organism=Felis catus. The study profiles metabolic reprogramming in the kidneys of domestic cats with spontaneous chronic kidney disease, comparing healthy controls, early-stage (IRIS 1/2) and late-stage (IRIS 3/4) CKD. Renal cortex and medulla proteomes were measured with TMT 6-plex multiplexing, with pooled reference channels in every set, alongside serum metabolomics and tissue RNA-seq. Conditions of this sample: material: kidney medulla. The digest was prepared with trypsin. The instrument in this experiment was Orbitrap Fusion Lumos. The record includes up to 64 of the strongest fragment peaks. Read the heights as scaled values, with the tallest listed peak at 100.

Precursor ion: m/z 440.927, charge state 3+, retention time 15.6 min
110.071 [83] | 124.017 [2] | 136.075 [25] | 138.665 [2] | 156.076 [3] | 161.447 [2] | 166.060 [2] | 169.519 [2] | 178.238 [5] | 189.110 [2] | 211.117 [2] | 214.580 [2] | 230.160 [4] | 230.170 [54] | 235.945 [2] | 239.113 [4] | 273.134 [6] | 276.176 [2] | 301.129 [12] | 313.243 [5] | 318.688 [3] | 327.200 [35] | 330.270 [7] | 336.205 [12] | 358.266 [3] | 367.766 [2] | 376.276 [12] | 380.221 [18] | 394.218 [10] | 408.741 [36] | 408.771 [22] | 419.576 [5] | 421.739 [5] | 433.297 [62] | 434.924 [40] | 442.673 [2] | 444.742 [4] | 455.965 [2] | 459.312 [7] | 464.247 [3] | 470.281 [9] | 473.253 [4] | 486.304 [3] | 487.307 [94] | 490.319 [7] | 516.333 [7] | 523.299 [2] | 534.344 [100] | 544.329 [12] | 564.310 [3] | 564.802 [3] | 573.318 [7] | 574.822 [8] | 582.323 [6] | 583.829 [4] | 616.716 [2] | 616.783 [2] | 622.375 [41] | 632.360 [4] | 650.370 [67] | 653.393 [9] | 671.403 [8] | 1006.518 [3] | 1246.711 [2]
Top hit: K(+229.16)EYHTGK(+229.16)
ID confidence: likely, 75%
Other contenders: (+229.16)-KEYHTGK(+229.16) (long shot, 5%); something else (long shot, 20%)
Assignments for the first candidate:
376.276  y1 +K(+229.16)
433.297  y2 +G
534.344  y3 +T
671.403  y4 +H
336.205  y4++
487.307  b2 +K(+229.16)E
650.370  b3 +Y
394.218  b4++ +H
444.742  b5++ +T
473.253  b6++ +G
358.266  y1-H2O
516.333  y3-H2O
653.393  y4-H2O
327.200  y4-H2O++
470.281  b2-NH3
632.360  b3-H2O
464.247  b6-H2O++
330.270  a1
459.312  a2
622.375  a3
434.924  precursor-H2O+++
211.117  int. HT-CO
239.113  int. HT
273.134  int. YH-CO
301.129  int. YH
110.071  imm. H
136.075  imm. Y
230.170  intact tag